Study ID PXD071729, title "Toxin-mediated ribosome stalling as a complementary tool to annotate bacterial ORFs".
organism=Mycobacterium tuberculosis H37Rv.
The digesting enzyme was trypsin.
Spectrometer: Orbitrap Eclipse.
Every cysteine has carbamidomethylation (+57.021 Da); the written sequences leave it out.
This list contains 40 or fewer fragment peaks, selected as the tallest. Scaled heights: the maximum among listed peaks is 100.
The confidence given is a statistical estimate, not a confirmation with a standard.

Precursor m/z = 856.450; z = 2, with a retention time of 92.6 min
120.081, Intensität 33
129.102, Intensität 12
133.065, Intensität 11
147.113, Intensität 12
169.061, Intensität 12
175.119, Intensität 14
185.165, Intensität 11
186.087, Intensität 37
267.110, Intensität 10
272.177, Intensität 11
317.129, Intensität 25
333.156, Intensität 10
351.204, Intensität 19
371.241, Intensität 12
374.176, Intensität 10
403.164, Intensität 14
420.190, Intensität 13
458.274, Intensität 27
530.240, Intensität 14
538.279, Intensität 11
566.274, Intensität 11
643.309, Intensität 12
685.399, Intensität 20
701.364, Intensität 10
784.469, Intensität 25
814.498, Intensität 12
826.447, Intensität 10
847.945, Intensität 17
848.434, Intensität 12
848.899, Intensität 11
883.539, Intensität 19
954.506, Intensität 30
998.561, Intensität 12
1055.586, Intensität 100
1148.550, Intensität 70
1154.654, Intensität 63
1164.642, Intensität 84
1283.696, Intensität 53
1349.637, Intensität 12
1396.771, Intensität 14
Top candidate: QSFGQPIGAYQAIGFK
Reliability: 80%
Also possible: something unlisted, 20%
Observed mass: 1710.885 Da
Assignments: 120.08: imm. F, 129.10: y1-H2O, 147.11: y1, 333.16: int FGQ, 351.20: y3, 403.16: b4-NH3, 420.19: b4, 530.24: b5-H2O, 826.45: y7, 954.51: y9, 1164.64: y11